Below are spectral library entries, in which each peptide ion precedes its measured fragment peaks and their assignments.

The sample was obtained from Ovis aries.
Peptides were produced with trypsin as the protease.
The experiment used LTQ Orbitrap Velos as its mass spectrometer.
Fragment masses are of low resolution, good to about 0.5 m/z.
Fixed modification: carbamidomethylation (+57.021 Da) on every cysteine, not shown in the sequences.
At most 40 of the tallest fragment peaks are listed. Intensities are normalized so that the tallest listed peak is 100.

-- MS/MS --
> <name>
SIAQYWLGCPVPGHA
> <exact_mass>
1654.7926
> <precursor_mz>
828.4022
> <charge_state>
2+
#Ion m/z,RA,label
1275.71,70,b11
1257.68,14,
1256.70,14,y11
1103.44,7,
1093.60,34,y10
1079.68,20,b9
1075.60,10,y10-H2O
1061.43,11,
978.35,13,
919.56,12,b8
907.59,45,y9
901.60,12,b8-H2O
879.50,7,
862.54,15,b7
844.55,16,b7-H2O
798.44,10,
797.32,9,
794.42,100,y8
792.66,9,
783.12,9,
755.09,11,
749.44,10,b6
737.50,33,y7
731.50,14,b6-H2O
728.47,10,y13++
720.41,7,
719.53,7,
714.62,9,
707.55,8,
706.80,8,
703.37,8,
692.81,8,
662.50,9,
661.34,6,
609.86,7,
577.32,27,y6
563.35,7,b5
545.35,8,b5-H2O
381.18,74,y4
363.22,7,y4-H2O
How sure: firm, 99%

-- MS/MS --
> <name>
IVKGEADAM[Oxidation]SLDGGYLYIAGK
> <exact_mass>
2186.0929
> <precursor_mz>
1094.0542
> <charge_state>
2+
#Ion m/z,RA,label
1848.06,18,y18 M+1
1847.06,24,y18
1800.03,20,b17
1730.94,27,
1729.87,37,
1728.78,32,
1712.80,18,
1711.77,23,
1661.88,12,y16 M+1
1660.76,13,y16
1597.13,14,
1589.89,22,y15
1475.96,32,y14 M+1
1475.01,45,y14
1411.81,12,
1410.78,19,
1403.77,14,y13
1340.00,12,
1316.93,26,
1315.87,16,
1257.79,16,y12 M+1
1256.80,34,y12
1247.68,35,b12 M+1
1246.74,43,b12
1245.99,12,
1182.80,23,
1063.22,17,
1062.38,100,
1057.64,23,y10 M+1
1056.75,44,y10
988.00,20,y19++
942.63,49,y9 M+1
941.59,88,y9
931.55,12,b9
784.52,13,b8
776.61,22,
775.77,61,
713.35,24,b7
551.23,19,y5
388.28,19,y4
How sure: firm, 99%

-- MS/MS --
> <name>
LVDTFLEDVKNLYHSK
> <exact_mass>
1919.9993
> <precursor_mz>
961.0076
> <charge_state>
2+
#Ion m/z,RA,label
1687.93,22,b14
1550.91,54,b13
1493.03,19,y12
1388.00,37,b12
1345.92,61,y11
1274.85,25,b11
1233.82,22,y10 M+1
1232.77,96,y10
1214.72,32,
1200.84,47,
1104.75,20,y9 M+1
1103.76,65,y9
1086.76,21,y9-NH3
1085.74,16,y9-H2O
1067.75,15,
1032.59,22,b9
993.67,16,
991.70,26,
990.62,16,
988.66,100,y8
970.71,20,y8-H2O
919.61,24,
896.99,26,
889.62,80,y7
879.24,16,
871.73,17,y7-H2O
854.90,29,
812.31,15,
797.50,17,y13++
767.55,16,
761.53,69,y6
687.20,15,
647.48,22,y5
576.49,22,b5
558.34,17,b5-H2O
534.37,30,y4
477.35,18,
371.26,21,y3
353.29,15,y3-H2O
346.05,17,
How sure: firm, 99%